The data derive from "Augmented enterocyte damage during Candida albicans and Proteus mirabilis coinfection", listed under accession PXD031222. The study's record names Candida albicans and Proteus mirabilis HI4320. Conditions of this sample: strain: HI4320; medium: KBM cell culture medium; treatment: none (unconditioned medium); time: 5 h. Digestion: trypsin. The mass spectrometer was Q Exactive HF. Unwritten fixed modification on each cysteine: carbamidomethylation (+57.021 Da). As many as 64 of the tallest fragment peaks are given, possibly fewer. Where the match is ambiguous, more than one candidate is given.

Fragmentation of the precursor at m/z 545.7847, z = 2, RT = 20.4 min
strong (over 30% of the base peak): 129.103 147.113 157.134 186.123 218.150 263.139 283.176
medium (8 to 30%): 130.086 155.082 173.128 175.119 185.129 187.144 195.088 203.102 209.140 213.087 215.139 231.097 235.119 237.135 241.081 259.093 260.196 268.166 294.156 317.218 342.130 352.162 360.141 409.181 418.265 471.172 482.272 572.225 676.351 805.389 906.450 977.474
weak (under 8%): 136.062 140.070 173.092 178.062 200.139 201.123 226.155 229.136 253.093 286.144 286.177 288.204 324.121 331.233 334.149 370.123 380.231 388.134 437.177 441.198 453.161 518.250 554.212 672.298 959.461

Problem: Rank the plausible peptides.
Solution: {"IATEEETVAK": "99%"}

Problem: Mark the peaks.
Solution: 129.103 is y1-H2O, 130.086 is y1-NH3, 147.113 is y1, 157.134 is a2, 185.129 is b2, 200.139 is y2-H2O, 201.123 is y2-NH3, 218.150 is y2, 268.166 is b3-H2O, 286.177 is b3, 317.218 is y3, 342.130 is TEE-H2O internal, 360.141 is TEE internal, 370.123 is EEE-H2O internal, 388.134 is EEE internal, 418.265 is y4, 676.351 is y6, 805.389 is y7, 906.450 is y8, 959.461 is y9-H2O, 977.474 is y9